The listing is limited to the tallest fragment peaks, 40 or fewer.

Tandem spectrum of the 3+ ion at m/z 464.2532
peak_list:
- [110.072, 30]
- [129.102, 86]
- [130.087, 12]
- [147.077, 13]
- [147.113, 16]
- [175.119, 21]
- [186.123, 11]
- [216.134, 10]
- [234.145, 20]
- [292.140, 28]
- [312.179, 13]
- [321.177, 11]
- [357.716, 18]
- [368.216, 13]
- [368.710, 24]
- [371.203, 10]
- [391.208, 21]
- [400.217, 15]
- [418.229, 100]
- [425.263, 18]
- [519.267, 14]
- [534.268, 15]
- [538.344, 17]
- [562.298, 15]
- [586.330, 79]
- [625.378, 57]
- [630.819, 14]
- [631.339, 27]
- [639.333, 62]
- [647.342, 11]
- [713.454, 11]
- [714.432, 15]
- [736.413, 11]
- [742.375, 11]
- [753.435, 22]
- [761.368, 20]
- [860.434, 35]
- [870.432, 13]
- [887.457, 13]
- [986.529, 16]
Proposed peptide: IPGHVQQGGVPSSK (confidence 0.99)
Mods: none | Molecular formula: C60H99N19O19 | Theoretical neutral mass: 1389.7365 Da | Backbone bonds with an ion: 9 of 13 | Species: Saccharomyces cerevisiae
Fragment annotation: y1 (147.113), y2 (234.145), y3 (321.177), y4 (418.229), y7 (631.339), y9 (887.457), y10 (986.529), y11²⁺ (562.298), y13²⁺ (639.333), y1-H2O (129.102), y1-NH3 (130.087), y2-H2O (216.134), y4-H2O (400.217), y8-NH3 (742.375), y9-NH3 (870.432), y13-NH3²⁺ (630.819), int(PGH) (292.140), int(PGHV) (391.208), int(PGHVQ) (519.267), immonium H (110.072)

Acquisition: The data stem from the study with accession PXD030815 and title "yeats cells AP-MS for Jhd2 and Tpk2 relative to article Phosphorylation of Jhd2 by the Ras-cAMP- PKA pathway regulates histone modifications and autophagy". The origin of the sample is Saccharomyces cerevisiae. The proteins underwent trypsin digestion. Instrument: Q Exactive HF, HCD.